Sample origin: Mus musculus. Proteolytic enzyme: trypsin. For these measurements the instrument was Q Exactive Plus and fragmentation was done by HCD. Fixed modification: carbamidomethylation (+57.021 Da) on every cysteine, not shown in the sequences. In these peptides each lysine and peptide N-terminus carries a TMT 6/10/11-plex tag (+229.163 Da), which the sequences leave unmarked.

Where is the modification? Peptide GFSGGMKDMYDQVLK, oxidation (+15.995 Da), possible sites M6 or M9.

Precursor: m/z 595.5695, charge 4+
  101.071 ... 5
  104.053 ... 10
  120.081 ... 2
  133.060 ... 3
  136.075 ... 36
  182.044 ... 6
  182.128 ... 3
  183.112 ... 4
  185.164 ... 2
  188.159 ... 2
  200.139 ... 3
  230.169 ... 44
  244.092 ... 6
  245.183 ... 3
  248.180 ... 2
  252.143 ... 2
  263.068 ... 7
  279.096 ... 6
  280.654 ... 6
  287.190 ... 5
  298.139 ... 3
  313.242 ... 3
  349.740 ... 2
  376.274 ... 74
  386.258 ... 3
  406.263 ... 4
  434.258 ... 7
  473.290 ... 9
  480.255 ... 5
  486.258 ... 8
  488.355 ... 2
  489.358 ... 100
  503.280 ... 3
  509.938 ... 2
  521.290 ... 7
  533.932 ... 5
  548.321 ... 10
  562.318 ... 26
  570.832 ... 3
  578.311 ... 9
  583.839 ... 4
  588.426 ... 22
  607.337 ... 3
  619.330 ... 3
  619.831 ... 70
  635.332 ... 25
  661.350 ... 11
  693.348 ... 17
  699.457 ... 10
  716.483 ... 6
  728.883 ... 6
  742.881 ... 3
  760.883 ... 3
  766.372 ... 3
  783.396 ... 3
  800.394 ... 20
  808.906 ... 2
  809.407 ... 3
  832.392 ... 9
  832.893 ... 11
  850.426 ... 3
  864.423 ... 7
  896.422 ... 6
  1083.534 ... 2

The site is M9, and the peptide is written GFSGGMKDM[Oxidation]YDQVLK. ion(s): b7²⁺ at 562.318 and b8²⁺ at 619.831 | fits: M9 | does not fit: M6.

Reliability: 99%
Matched peaks: Q immonium = 101.071 | M immonium = 104.053 | F immonium = 120.081 | Y immonium = 136.075 | whole tag = 230.169 | internal-DQ = 244.092 | y2²⁺ = 245.183 | internal-DM[Oxidation] = 263.068 | internal-YD = 279.096 | b1 = 287.190 | y1 = 376.274 | a2 = 406.263 | b2 = 434.258 | internal-KD = 473.290 | y2 = 489.358 | b3-H2O = 503.280 | b3 = 521.290 | b7²⁺ = 562.318 | b4 = 578.311 | y3 = 588.426 | a5 = 607.337 | b8²⁺ = 619.831 | b5 = 635.332 | internal-GMKD = 661.350 | b9²⁺ = 693.348 | y4-NH3 = 699.457 | y4 = 716.483 | b6 = 766.372 | b11²⁺ = 832.392 | b11²⁺+i = 832.893 | b12²⁺ = 896.422